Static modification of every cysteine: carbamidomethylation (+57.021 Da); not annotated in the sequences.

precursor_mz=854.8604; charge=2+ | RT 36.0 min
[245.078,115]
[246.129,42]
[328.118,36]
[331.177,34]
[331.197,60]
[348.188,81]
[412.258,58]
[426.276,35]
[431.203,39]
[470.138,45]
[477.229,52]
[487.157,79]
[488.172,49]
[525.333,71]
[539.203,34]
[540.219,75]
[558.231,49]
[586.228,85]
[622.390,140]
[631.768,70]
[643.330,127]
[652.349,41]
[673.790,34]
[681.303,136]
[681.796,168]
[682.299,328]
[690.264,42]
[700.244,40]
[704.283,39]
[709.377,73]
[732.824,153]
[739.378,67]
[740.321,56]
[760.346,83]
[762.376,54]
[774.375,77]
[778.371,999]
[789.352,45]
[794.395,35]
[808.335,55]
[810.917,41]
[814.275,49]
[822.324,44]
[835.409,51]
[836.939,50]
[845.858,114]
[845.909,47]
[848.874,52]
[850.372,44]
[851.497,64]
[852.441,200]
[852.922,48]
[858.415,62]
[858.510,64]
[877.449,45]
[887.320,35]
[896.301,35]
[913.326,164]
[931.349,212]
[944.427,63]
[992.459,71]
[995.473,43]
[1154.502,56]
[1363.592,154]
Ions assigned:
778.371: y7
682.299: y12^2
931.349: b8
913.326: b8-18
1363.592: y12
732.824: y13^2
245.078: b2
845.858: precursor-18^2
586.228: internal PNCDV
348.188: y3
487.157: internal PNCD
992.459: y9
477.229: y4
814.275: b7-18
877.449: y8
328.118: b3-18
673.790: y12-17^2
539.203: b5-18
Interpretation: EDTPNCDVPGFENSK [high]
Modified residues: only the fixed ones
Mass error: +0.9 ppm
Backbone bonds with an ion: 7 of 14
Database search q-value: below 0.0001
Precursor neutral mass: 1707.706 Da

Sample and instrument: The sample was sourced from Arabidopsis thaliana. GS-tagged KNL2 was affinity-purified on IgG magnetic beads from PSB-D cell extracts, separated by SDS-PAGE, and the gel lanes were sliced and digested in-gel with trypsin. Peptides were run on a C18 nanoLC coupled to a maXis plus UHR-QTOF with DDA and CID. Experimental condition: extract: IgG bead affinity purification, in-gel tryptic digest. Enzymatic digestion was performed using trypsin. Instrument = maXis.